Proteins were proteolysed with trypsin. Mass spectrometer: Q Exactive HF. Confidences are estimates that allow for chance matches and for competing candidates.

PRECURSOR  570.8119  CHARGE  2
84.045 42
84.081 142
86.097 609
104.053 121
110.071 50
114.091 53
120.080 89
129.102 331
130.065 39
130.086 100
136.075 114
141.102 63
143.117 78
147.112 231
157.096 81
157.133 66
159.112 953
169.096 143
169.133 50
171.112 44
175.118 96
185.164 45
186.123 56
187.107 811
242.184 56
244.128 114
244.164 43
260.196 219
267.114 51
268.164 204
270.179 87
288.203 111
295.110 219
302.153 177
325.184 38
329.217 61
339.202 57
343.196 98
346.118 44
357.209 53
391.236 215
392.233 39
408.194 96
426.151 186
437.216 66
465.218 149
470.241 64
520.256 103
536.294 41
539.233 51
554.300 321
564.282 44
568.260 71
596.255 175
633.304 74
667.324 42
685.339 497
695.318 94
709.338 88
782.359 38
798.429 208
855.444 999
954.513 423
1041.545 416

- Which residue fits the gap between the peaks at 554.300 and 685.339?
  The gap is 131.039, which matches methionine (M), residue mass 131.040.

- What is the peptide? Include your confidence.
  VSVGIMYMIK
Estimated confidence: firm

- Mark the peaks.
  - immonium K-17, 84.081
- immonium L/I, 86.097
- immonium M, 104.053
- y(1)-18, 129.102
- y(1)-17, 130.086
- immonium Y, 136.075
- internal-GI-28, 143.117
- y(1), 147.112
- internal-VG, 157.096
- a(2), 159.112
- b(2)-18, 169.096
- internal-GI, 171.112
- b(2), 187.107
- y(2)-18, 242.184
- internal-SVG, 244.128
- y(2), 260.196
- internal-MY-28, 267.114
- b(3)-18, 268.164
- internal-VGI, 270.179
- internal-MY, 295.110
- internal-GIM, 302.153
- b(4)-18, 325.184
- b(4), 343.196
- y(3), 391.236
- internal-IMY, 408.194
- internal-MYM, 426.151
- internal-GIMY, 465.218
- internal-IMYM, 539.233
- y(4), 554.300
- y(5), 685.339
- y(6), 798.429
- y(7), 855.444
- y(8), 954.513
- y(9), 1041.545